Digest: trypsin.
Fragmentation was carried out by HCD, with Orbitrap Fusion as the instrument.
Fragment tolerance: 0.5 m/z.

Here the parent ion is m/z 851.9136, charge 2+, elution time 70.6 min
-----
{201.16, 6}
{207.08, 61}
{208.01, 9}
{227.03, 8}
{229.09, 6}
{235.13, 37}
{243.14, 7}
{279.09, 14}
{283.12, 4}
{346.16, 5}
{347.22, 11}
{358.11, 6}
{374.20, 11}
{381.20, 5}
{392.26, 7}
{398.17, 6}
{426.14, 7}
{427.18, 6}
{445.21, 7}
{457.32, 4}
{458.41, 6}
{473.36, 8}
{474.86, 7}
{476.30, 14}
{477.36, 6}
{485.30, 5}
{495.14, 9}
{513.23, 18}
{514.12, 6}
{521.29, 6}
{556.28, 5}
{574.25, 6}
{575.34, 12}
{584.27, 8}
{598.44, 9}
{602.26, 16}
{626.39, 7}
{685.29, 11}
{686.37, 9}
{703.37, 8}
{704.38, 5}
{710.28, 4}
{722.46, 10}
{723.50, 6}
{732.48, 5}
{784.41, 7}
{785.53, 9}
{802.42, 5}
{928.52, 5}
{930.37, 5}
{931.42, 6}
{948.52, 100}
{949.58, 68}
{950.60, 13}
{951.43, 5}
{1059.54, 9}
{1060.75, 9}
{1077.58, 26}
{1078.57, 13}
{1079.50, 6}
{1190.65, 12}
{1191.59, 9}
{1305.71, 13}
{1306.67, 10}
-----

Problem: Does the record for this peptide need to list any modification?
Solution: Negative.

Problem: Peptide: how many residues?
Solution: Peptide length = 14 residues.

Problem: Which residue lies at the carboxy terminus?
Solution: Lysine (K)

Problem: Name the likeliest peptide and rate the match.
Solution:
  SFYDLEPEFVETVK (confidence 0.99)

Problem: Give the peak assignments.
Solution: 207.08 [a2]; 229.09 [y2-NH3]; 235.13 [b2]; 347.22 [y3]; 381.20 [b3-NH3]; 398.17 [b3]; 474.86 [y8^2]; 476.30 [y4]; 477.36 [y4 isotope]; 485.30 [a4]; 495.14 [b4-H2O]; 513.23 [b4]; 514.12 [b4 isotope]; 575.34 [y5]; 598.44 [a5]; 626.39 [b5]; 722.46 [y6]; 723.50 [y6 isotope]; 931.42 [y8-NH3]; 948.52 [y8]; 949.58 [y8 isotope]; 1059.54 [y9-H2O]; 1077.58 [y9]; 1078.57 [y9 isotope]; 1190.65 [y10]; 1191.59 [y10 isotope]; 1305.71 [y11]; 1306.67 [y11 isotope]

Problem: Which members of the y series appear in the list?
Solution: y3, y4, y5, y6, y8, y9, y10 and y11.

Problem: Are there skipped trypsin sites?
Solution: No missed sites.

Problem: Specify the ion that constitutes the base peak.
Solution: The m/z 948.52 peak is y8, meaning the last 8 residues (PEFVETVK), charge 1+.

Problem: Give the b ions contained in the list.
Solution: b2, b3, b4 and b5.